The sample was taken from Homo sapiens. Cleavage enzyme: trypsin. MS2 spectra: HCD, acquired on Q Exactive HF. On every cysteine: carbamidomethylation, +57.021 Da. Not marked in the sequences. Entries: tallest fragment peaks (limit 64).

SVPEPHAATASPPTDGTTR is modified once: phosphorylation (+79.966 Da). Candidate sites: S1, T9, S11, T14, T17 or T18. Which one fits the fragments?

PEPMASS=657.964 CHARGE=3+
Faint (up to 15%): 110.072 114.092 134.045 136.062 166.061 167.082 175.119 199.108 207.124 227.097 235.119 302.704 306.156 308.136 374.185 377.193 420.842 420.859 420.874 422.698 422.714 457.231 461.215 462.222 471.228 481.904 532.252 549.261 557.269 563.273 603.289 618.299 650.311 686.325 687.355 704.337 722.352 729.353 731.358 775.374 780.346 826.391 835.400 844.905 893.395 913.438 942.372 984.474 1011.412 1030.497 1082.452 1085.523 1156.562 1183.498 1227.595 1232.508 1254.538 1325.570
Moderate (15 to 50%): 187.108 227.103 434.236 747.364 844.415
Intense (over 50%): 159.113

y9 at 1011.412 and y10 at 1082.452: consistent with S11, not with T9. It is S11, and not T14, that fits y8(2+) at 422.714, y6 at 650.311 and y7 at 747.364. The assignment to S11 agrees with y4 at 434.236, y6 at 650.311 and y7 at 747.364, while the assignment to T17 does not. The residue carrying it is S11: SVPEPHAATAS[+79.9663]PPTDGTTR.

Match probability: 99%
Ion assignments: 175.119 is y1, 434.236 is y4, 549.261 is y5, 650.311 is y6, 747.364 is y7, 374.185 is y7(2+), 844.415 is y8, 422.714 is y8(2+), 1011.412 is y9, 1082.452 is y10, 1183.498 is y11, 1254.538 is y12, 1325.570 is y13, 780.346 is y15(2+), 893.395 is y17(2+), 187.108 is b2, 729.353 is y7-H2O, 913.438 is y9-H3PO4, 984.474 is y10-H3PO4, 1085.523 is y11-H3PO4, 1156.562 is y12-H3PO4, 1227.595 is y13-H3PO4, 731.358 is y15-H3PO4(2+), 1030.497 is b11-H3PO4, 159.113 is a2, 199.108 is int. PT, 207.124 is int. PH-CO, 227.103 is int. PE, 235.119 is int. PH, 306.156 is int. PHA, 377.193 is int. PHAA, 461.215 is int. PEPH, 532.252 is int. PEPHA, 603.289 is int. PEPHAA, 110.072 is imm. H